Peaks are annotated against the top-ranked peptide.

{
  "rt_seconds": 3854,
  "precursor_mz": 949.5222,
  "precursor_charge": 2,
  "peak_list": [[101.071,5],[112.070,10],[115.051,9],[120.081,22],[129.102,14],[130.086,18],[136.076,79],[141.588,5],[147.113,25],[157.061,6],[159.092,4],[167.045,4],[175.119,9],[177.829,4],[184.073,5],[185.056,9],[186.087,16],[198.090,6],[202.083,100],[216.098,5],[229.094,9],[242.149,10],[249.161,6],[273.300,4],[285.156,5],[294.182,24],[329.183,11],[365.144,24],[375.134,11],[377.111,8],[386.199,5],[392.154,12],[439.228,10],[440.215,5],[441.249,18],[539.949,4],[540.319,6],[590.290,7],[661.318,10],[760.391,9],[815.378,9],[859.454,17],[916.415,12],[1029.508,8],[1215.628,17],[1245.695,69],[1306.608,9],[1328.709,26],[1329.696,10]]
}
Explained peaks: y1 +R (175.12), y6 (590.29), y7 +A (661.32), y8 +V (760.39), y9 +V (859.45), y12 +ENI (1215.63), y13 +I (1328.71), b2 +QS (216.10), b3 +L (329.18), b2-H2O (198.09), b4-H2O (439.23), b4-NH3 (440.22), a1 (101.07)
Candidate sequences:
#1 QSLQIIENIVVAGTGAER: 0.99
Molecular formula: C81H140N24O28 | Calculated mass: 1897.0269 Da | Intensity explained: 19% | Backbone bonds with an ion: 9 of 17 | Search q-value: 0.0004 | Precursor neutral mass: 1897.030 Da
Further peaks fit a co-eluting peptide: SNYLNNYLTC(+57.02)DVFFK (2+, m/z 949.44): y1 (147.11), b2 (202.08), y2 (294.18), b3 (365.14), y3 (441.25), y4 (540.32), y6 (815.38), y7 (916.42), y8 (1029.51), y10 (1306.61)

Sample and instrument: Recorded for this sample: organism: Treponema pedis; material: cell pellet. Enzymatic digestion was performed using trypsin. Source instrument: Q Exactive.